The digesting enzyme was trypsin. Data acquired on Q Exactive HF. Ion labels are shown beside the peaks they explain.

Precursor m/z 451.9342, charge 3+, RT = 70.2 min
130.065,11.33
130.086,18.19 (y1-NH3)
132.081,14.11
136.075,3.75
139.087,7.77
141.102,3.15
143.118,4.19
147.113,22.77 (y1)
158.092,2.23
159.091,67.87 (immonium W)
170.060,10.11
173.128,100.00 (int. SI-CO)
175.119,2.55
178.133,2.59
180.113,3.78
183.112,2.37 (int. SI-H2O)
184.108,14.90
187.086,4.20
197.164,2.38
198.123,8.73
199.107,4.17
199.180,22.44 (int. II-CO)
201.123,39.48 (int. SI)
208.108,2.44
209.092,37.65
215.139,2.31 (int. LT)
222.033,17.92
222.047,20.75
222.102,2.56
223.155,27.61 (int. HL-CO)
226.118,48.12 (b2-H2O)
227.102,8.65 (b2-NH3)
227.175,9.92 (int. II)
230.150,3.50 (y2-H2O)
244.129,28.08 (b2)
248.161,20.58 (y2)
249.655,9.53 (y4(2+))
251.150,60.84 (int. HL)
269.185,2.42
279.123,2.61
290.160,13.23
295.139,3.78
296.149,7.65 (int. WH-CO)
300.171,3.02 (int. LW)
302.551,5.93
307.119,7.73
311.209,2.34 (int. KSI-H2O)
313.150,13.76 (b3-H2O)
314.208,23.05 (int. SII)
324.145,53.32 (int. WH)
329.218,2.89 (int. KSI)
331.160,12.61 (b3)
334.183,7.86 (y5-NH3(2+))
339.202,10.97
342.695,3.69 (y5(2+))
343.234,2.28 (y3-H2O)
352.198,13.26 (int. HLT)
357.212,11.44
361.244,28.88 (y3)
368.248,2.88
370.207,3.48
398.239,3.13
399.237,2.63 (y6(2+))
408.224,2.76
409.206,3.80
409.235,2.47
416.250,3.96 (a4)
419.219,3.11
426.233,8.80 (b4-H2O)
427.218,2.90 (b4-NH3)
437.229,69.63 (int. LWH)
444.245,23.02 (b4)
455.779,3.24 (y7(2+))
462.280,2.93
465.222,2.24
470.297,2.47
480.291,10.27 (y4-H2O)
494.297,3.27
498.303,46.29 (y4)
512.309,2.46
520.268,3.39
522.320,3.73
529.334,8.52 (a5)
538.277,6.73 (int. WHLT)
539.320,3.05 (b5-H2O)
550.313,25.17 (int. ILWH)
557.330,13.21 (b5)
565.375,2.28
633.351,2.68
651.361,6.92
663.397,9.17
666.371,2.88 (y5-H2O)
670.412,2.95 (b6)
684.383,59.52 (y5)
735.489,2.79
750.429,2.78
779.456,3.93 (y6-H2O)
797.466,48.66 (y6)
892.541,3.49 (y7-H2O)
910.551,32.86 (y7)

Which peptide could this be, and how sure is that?
DKSIILWHLTK
How sure: 99%